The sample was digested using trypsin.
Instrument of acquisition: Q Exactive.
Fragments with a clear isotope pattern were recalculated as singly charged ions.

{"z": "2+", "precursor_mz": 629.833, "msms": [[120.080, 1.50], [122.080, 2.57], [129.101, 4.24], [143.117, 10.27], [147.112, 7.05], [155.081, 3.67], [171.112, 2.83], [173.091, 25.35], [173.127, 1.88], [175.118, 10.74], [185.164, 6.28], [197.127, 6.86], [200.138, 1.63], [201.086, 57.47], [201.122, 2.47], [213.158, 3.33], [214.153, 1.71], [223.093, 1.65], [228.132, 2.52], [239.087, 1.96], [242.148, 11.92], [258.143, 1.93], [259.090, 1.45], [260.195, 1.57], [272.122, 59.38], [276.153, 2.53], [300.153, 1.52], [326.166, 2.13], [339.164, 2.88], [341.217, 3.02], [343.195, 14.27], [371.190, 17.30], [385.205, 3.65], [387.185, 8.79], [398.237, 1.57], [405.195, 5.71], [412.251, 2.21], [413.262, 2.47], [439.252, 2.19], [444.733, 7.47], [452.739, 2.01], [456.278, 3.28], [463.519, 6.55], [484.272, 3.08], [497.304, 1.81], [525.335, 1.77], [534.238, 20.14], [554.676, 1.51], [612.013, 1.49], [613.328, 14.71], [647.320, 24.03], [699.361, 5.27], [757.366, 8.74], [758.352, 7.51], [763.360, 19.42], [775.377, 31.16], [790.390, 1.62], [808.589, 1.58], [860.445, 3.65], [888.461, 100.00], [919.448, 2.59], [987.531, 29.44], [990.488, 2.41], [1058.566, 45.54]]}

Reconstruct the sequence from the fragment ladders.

Precursor m/z 629.833 at 2+ works out to 1257.651 Da neutral mass.

The y-ion series, read from the C-terminus, with a start of 19.018 (water plus a proton):
y1 147.112: +128.094 = K
y2 276.153: +129.041 = E
y3 405.195: +129.042 = E
y4 534.238: +129.043 = E
y5 647.320: +113.082 = L/I
y6 775.377: +128.057 = Q
y7 888.461: +113.084 = L/I
y8 987.531: +99.070 = V
y9 1058.566: +71.035 = A
Last y ion to MH+: 200.09 = a gap that could be A + E

b series read N-terminus first; origin at a proton (1.007):
b2 201.086: +200.079 = a gap that could be A + E, or C + P
b3 272.122: +71.036 = A
b4 371.190: +99.068 = V
b5 484.272: +113.082 = L/I

What the steps support is [gap 200.079]AVLQLEEEK; they leave the rest open. Leu and Ile weigh the same, so both are written L.

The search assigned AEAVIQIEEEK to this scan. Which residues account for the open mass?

200.079: AE, 200.080 by calculation
Calculated mass 1257.645 Da; observed 1257.651 Da.

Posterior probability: 0.99
Fragment matches: 129.10 y1-H2O | 143.12 internal AV-CO | 147.11 y1 | 171.11 internal AV | 173.09 a2 | 185.16 internal VI-CO | 201.09 b2 | 213.16 internal VI | 214.15 internal IQ-CO | 242.15 internal IQ | 258.14 y2-H2O | 259.09 internal EE | 272.12 b3 | 276.15 y2 | 300.15 internal EAV | 341.22 internal VIQ | 343.20 a4 | 371.19 b4 | 387.19 y3-H2O | 405.20 y3 | 412.25 internal AVIQ | 444.73 y7++ | 456.28 a5 | 484.27 b5 | 534.24 y4 | 647.32 y5 | 757.37 y6-H2O | 758.35 y6-NH3 | 775.38 y6 | 888.46 y7 | 987.53 y8 | 1058.57 y9